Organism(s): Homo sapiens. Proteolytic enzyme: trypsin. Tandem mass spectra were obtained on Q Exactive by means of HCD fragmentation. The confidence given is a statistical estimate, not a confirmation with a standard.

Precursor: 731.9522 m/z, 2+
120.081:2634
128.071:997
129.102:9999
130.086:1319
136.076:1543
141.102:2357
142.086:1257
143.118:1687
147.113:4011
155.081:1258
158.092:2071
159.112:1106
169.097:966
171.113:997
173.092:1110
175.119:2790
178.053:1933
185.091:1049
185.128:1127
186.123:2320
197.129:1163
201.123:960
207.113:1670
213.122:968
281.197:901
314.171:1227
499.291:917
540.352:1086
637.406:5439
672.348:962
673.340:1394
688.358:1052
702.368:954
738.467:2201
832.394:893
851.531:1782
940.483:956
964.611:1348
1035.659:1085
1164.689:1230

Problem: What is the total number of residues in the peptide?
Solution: It has 14 residues.

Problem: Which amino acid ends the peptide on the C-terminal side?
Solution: It is lysine (K).

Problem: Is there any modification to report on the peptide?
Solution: No, nothing to report.

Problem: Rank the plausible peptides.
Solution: GKLEAIITPPPAKK (prob. 99%)

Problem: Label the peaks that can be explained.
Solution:
- 147.113: y(1)
- 540.352: y(5)
- 637.406: y(6)
- 738.467: y(7)
- 851.531: y(8)
- 964.611: y(9)
- 1035.659: y(10)
- 1164.689: y(11)
- 186.123: b(2)
- 499.291: b(5)
- 129.102: y(1)-H2O
- 130.086: y(1)-NH3
- 169.097: b(2)-NH3
- 281.197: b(3)-H2O
- 314.171: internal LEA

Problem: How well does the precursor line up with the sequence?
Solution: The expected m/z is 731.9532, making the error -1.4 ppm.